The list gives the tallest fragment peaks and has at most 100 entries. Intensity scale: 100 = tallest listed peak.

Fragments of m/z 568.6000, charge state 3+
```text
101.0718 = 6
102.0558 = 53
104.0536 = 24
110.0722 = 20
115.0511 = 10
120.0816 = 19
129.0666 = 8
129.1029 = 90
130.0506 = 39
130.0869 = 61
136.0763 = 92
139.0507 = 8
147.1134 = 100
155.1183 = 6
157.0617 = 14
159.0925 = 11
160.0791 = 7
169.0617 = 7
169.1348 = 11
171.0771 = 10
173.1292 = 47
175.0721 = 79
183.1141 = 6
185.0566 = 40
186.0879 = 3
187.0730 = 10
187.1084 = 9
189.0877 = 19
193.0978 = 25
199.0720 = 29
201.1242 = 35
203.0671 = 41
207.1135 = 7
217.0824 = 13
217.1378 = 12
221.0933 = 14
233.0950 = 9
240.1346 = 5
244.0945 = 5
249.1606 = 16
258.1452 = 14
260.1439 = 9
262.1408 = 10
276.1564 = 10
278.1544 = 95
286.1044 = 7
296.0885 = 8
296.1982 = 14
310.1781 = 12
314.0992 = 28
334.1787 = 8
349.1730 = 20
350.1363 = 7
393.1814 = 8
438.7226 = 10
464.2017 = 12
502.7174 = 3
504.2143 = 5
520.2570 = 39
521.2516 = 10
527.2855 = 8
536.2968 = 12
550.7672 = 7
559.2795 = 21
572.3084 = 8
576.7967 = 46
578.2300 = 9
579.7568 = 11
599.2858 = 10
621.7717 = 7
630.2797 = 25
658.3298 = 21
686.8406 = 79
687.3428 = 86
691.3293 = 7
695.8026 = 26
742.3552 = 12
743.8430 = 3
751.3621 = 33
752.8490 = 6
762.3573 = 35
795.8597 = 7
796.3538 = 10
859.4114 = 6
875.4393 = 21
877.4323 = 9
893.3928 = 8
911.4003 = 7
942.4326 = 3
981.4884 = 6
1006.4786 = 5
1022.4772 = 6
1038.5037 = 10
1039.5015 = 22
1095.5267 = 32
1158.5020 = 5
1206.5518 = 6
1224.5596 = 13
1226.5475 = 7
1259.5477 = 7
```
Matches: {"LSIMTSENHLNN(deam)SDK": "85%", "DSEGYIYARGAQDMK": "10%"}
More than one sequence is compatible with the scan.
Chemical formula: C69H114N20O28S
Precursor error: -3.0 ppm
Explained intensity: 29%
Cleavages seen: 11 of 14
Protein match: Fermitin family homolog 2 (FERMT2, Q96AC1)
Location: 327-341
Organism: Homo sapiens
Residues whose order the peaks leave open: S6-E7, N8-H9, L10-N11
Peak annotations (first sequence): 147.1134 -> y1, 262.1408 -> y2, 349.1730 -> y3, 464.2017 -> y4, 691.3293 -> y6, 942.4326 -> y8, 1158.5020 -> y10, 579.7568 -> y10^2+, 1259.5477 -> y11, 630.2797 -> y11^2+, 695.8026 -> y12^2+, 795.8597 -> y14^2+, 201.1242 -> b2, 129.1029 -> y1-H2O, 130.0869 -> y1-NH3, 621.7717 -> y11-NH3^2+, 183.1141 -> b2-H2O, 296.1982 -> b3-H2O, 173.1292 -> a2, 102.0558 -> immonium E, 104.0536 -> immonium M, 110.0722 -> immonium H

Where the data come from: This one is from Homo sapiens. Sample conditions: method: Q Exactive, LC-MS/MS. The protein sample was treated with trypsin for digestion. Fragmentation mode: HCD.